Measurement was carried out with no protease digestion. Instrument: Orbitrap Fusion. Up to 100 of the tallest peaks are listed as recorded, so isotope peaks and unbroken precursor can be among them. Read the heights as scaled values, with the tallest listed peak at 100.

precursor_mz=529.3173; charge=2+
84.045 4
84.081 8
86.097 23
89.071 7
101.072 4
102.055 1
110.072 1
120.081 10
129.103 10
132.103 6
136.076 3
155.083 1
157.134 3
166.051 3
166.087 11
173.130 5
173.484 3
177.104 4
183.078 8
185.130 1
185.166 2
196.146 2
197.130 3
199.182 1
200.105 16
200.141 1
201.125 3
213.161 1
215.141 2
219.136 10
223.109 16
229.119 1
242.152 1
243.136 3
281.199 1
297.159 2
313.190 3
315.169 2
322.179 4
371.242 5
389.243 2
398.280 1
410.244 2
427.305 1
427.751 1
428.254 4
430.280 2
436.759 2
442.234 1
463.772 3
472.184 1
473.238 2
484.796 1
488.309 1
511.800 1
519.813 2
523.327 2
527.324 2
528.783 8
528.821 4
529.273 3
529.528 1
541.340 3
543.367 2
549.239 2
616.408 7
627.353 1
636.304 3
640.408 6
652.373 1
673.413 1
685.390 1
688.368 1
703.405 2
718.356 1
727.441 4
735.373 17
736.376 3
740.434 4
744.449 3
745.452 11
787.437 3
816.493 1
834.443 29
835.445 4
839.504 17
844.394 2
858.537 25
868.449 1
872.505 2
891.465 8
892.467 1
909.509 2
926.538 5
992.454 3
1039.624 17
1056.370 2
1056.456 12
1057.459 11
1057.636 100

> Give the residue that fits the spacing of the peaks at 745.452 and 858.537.
A difference of 113.085 is observed; it matches leucine or isoleucine (L/I), residue mass 113.084.

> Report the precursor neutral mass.
1056.620 Da [(m/z − 1.00728) × 2].

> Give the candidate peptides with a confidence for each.
AQLEGKLVSI - high

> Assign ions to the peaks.
84.05 = Imm-E-H2O | 84.08 = Imm-K-NH3 | 86.10 = Imm-L/I | 101.07 = Imm-Q | 102.06 = Imm-E | 132.10 = y1 | 183.08 = b2-NH3 | 200.11 = b2 | 201.13 = y2-H2O | 219.14 = y2 | 297.16 = int. EGK-H2O | 313.19 = b3 | 315.17 = int. EGK | 398.28 = int. GKLV | 428.25 = int. LEGK | 442.23 = b4 | 463.77 = b9++ | 484.80 = y9-H2O++ | 616.41 = y6 | 627.35 = b6 | 727.44 = y7-H2O | 740.43 = b7 | 745.45 = y7 | 839.50 = b8 | 858.54 = y8 | 909.51 = b9-NH3 | 926.54 = b9 | 1057.64 = parent
Likely interfering peptide: KTQDYVVGF (2+), giving 166.09 = y1 | 223.11 = y2 | 322.18 = y3 | 473.24 = b4 | 636.30 = b5 | 735.37 = b6 | 834.44 = b7 | 891.47 = b8